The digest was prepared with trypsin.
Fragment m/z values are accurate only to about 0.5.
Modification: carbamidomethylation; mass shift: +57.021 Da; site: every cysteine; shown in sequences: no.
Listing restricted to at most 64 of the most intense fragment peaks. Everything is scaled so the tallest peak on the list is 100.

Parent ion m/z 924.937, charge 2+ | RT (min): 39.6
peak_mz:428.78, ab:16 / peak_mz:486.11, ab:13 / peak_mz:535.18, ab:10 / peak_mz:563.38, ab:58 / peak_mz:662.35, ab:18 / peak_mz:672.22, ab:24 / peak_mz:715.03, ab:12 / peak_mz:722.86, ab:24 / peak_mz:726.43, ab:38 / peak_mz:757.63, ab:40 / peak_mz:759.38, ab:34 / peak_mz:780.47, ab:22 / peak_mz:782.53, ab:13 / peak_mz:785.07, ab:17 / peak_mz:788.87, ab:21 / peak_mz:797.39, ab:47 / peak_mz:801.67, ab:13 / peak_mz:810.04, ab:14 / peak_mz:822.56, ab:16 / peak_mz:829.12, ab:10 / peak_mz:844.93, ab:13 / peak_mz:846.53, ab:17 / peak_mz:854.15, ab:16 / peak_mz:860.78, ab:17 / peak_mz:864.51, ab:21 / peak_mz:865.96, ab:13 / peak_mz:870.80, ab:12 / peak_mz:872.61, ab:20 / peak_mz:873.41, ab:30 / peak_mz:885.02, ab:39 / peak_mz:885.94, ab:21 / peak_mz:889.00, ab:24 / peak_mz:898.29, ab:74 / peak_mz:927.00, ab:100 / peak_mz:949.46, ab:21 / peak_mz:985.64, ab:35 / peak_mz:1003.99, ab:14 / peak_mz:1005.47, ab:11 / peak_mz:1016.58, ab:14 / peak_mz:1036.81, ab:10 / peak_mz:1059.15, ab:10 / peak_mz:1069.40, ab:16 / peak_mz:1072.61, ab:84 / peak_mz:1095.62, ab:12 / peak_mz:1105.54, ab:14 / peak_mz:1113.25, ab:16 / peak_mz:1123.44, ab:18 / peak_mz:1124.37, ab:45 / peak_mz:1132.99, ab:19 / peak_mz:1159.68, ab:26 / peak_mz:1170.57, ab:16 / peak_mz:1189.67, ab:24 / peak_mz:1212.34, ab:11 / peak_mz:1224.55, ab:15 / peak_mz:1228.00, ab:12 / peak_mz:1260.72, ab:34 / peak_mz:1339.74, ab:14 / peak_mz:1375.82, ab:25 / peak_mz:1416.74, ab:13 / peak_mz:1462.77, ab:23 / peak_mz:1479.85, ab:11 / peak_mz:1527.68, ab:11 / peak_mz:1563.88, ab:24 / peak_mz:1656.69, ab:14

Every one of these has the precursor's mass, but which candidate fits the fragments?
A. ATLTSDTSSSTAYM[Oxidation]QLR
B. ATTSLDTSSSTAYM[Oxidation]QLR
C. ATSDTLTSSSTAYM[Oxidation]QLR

A: ATLTSDTSSSTAYM[Oxidation]QLR. Ion matches (b and y): 15 for A, 12 for B and 11 for C.

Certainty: 99%
What each peak is:
ion	m/z
y4	563.38
y5	726.43
y6	797.39
y8	985.64
y9	1072.61
y10	1159.68
y11	1260.72
y12	1375.82
y13	1462.77
y14	1563.88
y14^2+	782.53
b9	864.51
y6-NH3	780.47
b8-H2O	759.38
b9-H2O	846.53
b12-H2O	1105.54
a7	662.35
a12	1095.62